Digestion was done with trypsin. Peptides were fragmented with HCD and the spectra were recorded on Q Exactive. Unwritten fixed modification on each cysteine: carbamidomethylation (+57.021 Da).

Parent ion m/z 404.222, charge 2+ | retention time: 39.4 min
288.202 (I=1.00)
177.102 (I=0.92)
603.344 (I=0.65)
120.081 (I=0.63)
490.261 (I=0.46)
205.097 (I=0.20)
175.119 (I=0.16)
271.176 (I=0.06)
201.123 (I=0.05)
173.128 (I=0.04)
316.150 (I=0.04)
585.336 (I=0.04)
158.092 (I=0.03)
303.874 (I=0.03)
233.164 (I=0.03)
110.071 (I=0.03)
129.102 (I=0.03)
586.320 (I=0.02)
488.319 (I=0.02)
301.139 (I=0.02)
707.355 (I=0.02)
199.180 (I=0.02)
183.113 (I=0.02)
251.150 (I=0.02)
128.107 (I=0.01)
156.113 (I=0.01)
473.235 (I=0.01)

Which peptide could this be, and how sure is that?
GFLSDLR
Estimated confidence: probable, 90%

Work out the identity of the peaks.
{"y1": 175.119, "y2": 288.202, "y4": 490.261, "y5": 603.344, "b2": 205.097, "y1-NH3": 158.092, "y2-NH3": 271.176, "y4-NH3": 473.235, "y5-H2O": 585.336, "y5-NH3": 586.320, "a2": 177.102, "internal LS-CO": 173.128, "internal LS-H2O": 183.113, "internal LS": 201.123, "internal LSD": 316.150, "immonium F": 120.081}

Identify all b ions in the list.
b2.

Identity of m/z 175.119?
m/z 175.119 is assigned as y1, that is, the last residue (R), charge 1+.